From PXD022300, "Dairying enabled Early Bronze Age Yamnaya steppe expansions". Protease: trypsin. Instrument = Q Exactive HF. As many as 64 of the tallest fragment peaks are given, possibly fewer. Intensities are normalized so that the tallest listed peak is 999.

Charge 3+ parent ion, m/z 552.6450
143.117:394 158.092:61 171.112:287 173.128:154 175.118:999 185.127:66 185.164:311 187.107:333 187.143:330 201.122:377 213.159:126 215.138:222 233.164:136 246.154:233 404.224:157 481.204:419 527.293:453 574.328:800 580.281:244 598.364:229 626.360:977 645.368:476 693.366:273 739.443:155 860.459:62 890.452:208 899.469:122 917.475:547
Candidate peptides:
#1 RGN[Deamidated]VVVLGGGTAGLSAAR - good
Calculated monoisotopic mass: 1654.9115 Da | Mass error: +1.0 ppm | Precursor neutral mass: 1654.913 Da | Residues whose order the peaks leave open: R1-V5, G9-T11, G13-L14, S15-A16
Labelled peaks: 175.118 is y1 | 246.154 is y2 | 404.224 is y4 | 574.328 is y6 | 645.368 is y7 | 860.459 is y10 | 917.475 is y11 | 527.293 is b5 | 626.360 is b6 | 739.443 is b7 | 158.092 is y1-NH3 | 899.469 is y11-H2O | 598.364 is a6 | 143.117 is internal LG-CO | 171.112 is internal LG | 173.128 is internal LS-CO | 185.164 is internal VL-CO | 201.122 is internal LS | 213.159 is internal VL